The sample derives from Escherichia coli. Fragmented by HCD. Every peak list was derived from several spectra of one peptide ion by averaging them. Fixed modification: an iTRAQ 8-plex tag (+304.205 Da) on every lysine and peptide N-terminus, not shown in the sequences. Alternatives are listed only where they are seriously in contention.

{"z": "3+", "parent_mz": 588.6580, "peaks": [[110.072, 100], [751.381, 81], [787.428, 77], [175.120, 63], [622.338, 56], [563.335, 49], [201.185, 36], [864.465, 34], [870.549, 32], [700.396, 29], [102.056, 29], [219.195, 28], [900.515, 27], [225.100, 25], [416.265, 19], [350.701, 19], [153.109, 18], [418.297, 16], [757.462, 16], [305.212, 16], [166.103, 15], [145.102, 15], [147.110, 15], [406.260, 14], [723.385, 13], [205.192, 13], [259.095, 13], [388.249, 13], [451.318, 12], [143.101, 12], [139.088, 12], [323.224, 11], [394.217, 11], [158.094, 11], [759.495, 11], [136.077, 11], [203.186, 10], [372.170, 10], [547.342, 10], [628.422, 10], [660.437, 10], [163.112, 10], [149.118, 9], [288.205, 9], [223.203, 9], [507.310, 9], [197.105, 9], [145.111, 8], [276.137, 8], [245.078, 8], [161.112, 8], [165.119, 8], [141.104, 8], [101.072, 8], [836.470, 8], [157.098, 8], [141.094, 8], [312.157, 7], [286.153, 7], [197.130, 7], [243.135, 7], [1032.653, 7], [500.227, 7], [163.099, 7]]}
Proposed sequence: TTDELISHFQLR (prob. 99%)
Modifications: only the fixed ones
Peaks accounted for: 101.072 Q immonium | 102.056 E immonium | 110.072 H immonium | 158.094 y1-NH3+ | 175.120 y1+ | 197.105 int(SH-CO) | 225.100 int(SH) | 243.135 int(EL) | 245.078 int(DE) | 276.137 int(FQ) | 288.205 y2+ | 305.212 intact tag | 350.701 y5++ | 372.170 int(SHF) | 394.217 y6++ | 406.260 b1+ | 416.265 y3+ | 500.227 int(SHFQ) | 507.310 b2+ | 563.335 y4+ | 622.338 b3+ | 700.396 y5+ | 723.385 a4+ | 751.381 b4+ | 787.428 y6+ | 836.470 a5+ | 864.465 b5+ | 900.515 y7+